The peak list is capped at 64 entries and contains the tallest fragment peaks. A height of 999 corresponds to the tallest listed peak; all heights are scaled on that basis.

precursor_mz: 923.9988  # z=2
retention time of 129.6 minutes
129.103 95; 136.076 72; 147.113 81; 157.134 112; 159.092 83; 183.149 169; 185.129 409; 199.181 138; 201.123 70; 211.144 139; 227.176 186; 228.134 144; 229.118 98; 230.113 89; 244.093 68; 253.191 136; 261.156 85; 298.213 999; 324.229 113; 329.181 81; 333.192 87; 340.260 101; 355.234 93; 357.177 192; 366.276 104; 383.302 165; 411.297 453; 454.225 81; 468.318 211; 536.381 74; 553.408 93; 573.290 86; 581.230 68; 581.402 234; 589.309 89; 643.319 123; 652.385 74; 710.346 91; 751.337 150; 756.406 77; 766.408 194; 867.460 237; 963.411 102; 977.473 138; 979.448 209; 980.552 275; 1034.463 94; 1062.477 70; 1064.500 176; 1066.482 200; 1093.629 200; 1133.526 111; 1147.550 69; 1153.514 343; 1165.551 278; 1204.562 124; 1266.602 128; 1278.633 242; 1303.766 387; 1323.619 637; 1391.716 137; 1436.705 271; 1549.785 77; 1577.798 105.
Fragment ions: y6 at 573.29, y7 at 710.35, y10 at 979.45, y11 at 1066.48, y12 at 1153.51, y13 at 1266.60, y14 at 1323.62, y15 at 1436.71, y16 at 1549.79, b2 at 185.13, b3 at 298.21, b4 at 411.30, b6 at 581.40, a2 at 157.13, a4 at 383.30, a6 at 553.41, internal LLL at 340.26, internal DVAA at 357.18
Candidate: ALLLLGLSSGPDHPDVAAT - 0.99
Error: -0.3 ppm
Backbone bonds with an ion: 10 of 18
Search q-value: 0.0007
Measured neutral mass: 1845.983 Da
Peptide ends: one end was not made by the enzyme
Order taken from the database: A1-L2, G10-D12, P14-T19

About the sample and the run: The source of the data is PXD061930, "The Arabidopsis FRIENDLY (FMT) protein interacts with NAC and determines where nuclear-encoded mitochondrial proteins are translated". The sample analysed here came from Arabidopsis thaliana. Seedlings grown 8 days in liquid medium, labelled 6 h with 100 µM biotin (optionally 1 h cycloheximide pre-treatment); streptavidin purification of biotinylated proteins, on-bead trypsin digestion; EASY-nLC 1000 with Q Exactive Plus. Experimental condition: material: seedlings; time: 8 days growth, 6 h biotin labelling; medium: liquid medium; extract: streptavidin-purified biotinylated proteins, on-bead trypsin digest. The protease here was trypsin. The instrument used was Q Exactive Plus.